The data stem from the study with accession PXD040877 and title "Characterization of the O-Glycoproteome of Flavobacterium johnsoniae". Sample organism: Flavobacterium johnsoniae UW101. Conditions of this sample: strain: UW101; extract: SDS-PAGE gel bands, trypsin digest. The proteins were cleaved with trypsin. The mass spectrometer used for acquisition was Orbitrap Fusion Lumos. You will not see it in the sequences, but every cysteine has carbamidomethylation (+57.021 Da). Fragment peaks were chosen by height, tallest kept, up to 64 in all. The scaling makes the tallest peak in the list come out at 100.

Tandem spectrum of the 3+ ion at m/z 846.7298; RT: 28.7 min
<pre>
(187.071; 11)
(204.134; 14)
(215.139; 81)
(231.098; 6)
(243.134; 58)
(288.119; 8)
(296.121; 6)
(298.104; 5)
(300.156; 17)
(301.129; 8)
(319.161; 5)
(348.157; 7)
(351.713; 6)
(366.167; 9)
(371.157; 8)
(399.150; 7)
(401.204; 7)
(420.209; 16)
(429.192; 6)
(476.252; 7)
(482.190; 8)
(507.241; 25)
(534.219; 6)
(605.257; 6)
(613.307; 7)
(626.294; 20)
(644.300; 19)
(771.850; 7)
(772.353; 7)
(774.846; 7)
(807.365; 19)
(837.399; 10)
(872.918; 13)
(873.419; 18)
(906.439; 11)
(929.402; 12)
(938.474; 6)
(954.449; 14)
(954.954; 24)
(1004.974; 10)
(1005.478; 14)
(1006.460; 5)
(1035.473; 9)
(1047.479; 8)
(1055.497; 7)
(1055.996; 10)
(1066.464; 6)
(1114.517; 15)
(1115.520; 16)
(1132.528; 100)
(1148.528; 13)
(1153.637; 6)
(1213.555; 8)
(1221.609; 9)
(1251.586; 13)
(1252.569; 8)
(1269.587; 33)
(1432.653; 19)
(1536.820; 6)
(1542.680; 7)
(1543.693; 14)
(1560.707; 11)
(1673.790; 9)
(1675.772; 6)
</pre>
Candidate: IEGETTYAIQYHPEVYHSTDGK
Confidence in the match: 99%
Modifications: none
Molecular formula: C113H164N28O39
Monoisotopic mass: 2537.1710 Da
Precursor error: -1.4 ppm
Bond coverage: 18 of 21
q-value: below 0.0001
Assignments: [(187.071, "internal-EG"), (204.134, "y2"), (215.139, "a2"), (231.098, "internal-ET"), (243.134, "b2"), (288.119, "internal-GET"), (300.156, "b3"), (301.129, "internal-YH"), (319.161, "y3"), (348.157, "internal-TTY-18"), (366.167, "internal-TTY"), (420.209, "y4"), (476.252, "internal-YAIQ"), (507.241, "y5"), (626.294, "y6-18"), (644.300, "y6"), (771.850, "y13-18^2"), (772.353, "y13-18^2+i"), (807.365, "y7"), (837.399, "y14^2"), (872.918, "y15^2"), (873.419, "y15^2+i"), (906.439, "y8"), (954.449, "y16^2"), (954.954, "y16^2+i"), (1004.974, "y17^2"), (1005.478, "y17^2+i"), (1035.473, "y9"), (1055.497, "y18^2"), (1055.996, "y18^2+i"), (1114.517, "y10-18"), (1115.520, "y10-18+i"), (1132.528, "y10"), (1148.528, "y20^2"), (1251.586, "b11-18"), (1252.569, "b11-17"), (1269.587, "p^2"), (1432.653, "y12"), (1543.693, "y13-17"), (1560.707, "y13"), (1673.790, "y14")]